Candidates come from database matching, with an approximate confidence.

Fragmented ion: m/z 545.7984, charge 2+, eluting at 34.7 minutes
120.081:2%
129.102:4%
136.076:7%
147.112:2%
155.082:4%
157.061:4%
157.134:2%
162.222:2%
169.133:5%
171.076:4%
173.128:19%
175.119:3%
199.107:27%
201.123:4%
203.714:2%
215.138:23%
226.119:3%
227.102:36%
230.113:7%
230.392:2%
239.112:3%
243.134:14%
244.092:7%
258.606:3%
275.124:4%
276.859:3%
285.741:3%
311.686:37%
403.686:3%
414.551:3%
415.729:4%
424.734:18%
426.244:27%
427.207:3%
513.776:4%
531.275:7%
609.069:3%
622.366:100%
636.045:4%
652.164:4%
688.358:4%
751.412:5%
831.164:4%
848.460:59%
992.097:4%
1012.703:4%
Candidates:
1. LEPEPVGPPR - 0.99
Modifications: none
Elemental formula: C49H79N13O15
Theoretical neutral mass: 1089.5819 Da
Error: +0.4 ppm
Neutral mass: 1089.582 Da
Interpreted peaks: [(155.082, "GP internal"), (175.119, "y1"), (199.107, "EP-CO internal"), (215.138, "a2"), (227.102, "EP internal"), (243.134, "b2"), (311.686, "y6++"), (415.729, "y8-H2O++"), (424.734, "y8++"), (426.244, "y4"), (622.366, "y6"), (751.412, "y7"), (848.460, "y8")]

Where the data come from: Organism: Candidatus Thiodictyon syntrophicum str. Cad16. Sample conditions: strain: Cad16T; genome: GCA_002813775.1; material: cells from in situ dialysis bag culture; medium: autotrophic Pfennig's medium II; setting: Lake Cadagno chemocline, in situ. The protease here was trypsin. Instrument: Q Exactive; fragmentation: HCD.